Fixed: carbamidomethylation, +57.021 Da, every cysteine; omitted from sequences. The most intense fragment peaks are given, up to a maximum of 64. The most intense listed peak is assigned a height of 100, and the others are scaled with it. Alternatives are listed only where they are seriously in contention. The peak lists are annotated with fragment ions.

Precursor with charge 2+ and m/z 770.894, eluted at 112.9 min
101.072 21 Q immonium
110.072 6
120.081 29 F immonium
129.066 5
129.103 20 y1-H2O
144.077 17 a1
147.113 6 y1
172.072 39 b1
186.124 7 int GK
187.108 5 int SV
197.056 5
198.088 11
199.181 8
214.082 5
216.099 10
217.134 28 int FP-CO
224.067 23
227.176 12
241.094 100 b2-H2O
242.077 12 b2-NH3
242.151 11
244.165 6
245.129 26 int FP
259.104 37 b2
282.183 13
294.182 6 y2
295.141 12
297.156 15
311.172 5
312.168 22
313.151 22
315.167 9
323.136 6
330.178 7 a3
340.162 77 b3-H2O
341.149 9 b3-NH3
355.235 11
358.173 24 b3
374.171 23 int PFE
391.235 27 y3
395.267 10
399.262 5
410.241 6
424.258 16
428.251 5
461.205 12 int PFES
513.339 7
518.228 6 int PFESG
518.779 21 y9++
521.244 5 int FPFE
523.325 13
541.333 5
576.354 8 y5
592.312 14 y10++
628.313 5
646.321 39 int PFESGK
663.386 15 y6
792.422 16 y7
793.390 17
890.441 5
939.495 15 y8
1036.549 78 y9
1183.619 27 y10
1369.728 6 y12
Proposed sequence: [+43.0058]-QSVFPFESGKPFK
ID confidence: good
Other contenders: none close
Modified residues: carbamylation on the N-terminus
Theoretical neutral mass: 1539.7722 Da
Explained intensity: 71%
Bond coverage: 11 of 12
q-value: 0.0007
Neutral mass: 1539.773 Da
Order not fixed by the main ion series: G9-K10

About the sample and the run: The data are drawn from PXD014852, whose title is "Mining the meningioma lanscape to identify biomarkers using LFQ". organism=Homo sapiens. Label-free global proteomics of surgically resected meningioma tissue and non-tumor controls (dura and arachnoid mater) from individual patients, analysed by WHO grade and radiological parameters to find prognostic markers. This deposit contains a single run from a meningioma tissue sample. Experimental condition: material: brain tumor tissue; clinical group: meningioma. Enzyme: trypsin. Acquisition: HCD on Q Exactive.